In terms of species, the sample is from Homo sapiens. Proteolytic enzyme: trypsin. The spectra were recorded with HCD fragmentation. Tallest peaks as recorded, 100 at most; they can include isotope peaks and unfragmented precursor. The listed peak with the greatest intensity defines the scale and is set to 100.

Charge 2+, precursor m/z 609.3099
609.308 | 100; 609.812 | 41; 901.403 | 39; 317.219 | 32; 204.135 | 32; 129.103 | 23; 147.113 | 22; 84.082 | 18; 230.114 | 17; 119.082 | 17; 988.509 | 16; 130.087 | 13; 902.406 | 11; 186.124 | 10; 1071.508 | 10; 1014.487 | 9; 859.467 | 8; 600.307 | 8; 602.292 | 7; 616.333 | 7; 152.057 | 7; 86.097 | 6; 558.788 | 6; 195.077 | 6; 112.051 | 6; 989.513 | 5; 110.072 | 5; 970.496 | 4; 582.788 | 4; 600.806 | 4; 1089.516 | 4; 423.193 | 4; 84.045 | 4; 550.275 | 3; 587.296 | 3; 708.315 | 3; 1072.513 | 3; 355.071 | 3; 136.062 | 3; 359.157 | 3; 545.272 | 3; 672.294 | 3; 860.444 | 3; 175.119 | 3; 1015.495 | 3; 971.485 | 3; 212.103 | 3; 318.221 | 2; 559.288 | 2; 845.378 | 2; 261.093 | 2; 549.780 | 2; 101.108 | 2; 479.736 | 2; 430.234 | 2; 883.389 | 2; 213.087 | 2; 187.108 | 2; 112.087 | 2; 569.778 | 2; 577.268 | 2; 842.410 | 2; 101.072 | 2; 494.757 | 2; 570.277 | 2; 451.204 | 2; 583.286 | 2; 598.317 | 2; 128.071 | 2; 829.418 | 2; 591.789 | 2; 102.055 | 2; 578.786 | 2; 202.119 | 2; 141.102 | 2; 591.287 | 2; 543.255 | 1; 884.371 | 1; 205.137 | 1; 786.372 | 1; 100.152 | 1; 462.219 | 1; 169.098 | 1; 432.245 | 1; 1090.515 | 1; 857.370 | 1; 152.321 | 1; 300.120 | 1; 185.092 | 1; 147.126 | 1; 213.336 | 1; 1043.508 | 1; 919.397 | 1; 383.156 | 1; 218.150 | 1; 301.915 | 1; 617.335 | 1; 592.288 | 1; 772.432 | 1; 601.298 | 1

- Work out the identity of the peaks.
  84.045 is immonium E-H2O, 84.082 is immonium K-NH3, 86.097 is immonium L/I, 101.072 is immonium Q, 101.108 is immonium K, 102.055 is immonium E, 112.087 is immonium R-NH3, 129.103 is y1-H2O, 130.087 is y1-NH3, 147.113 is y1, 185.092 is internal PS, 186.124 is y2-H2O, 187.108 is y2-NH3, 202.119 is a2, 204.135 is y2, 205.137 is y2 iso1, 212.103 is b2-H2O, 213.087 is b2-NH3, 230.114 is b2, 300.120 is internal PSD, 317.219 is y3, 318.221 is y3 iso1, 359.157 is b3, 430.234 is y8++, 432.245 is y4, 451.204 is b8++, 494.757 is y9++, 549.780 is y10-H2O++, 550.275 is y10-NH3++, 558.788 is y10++, 559.288 is y10++ iso1, 598.317 is y6-H2O, 600.307 is prec-H2O++, 600.806 is prec-H2O++ iso1, 602.292 is b5, 609.308 is prec++, 609.812 is prec++ iso1, 616.333 is y6, 617.335 is y6 iso1, 772.432 is y7, 786.372 is b7, 859.467 is y8, 883.389 is b8-H2O, 884.371 is b8-NH3, 901.403 is b8, 902.406 is b8 iso1, 970.496 is y9-H2O, 971.485 is y9-NH3, 988.509 is y9, 989.513 is y9 iso1, 1014.487 is b9, 1015.495 is b9 iso1, 1043.508 is a10, 1071.508 is b10, 1072.513 is b10 iso1

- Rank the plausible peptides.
  TQESRPSDLGK, probability 0.99

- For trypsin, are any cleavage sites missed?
  No missed sites.

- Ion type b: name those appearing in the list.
  b2, b3, b5, b7, b8, b9 and b10.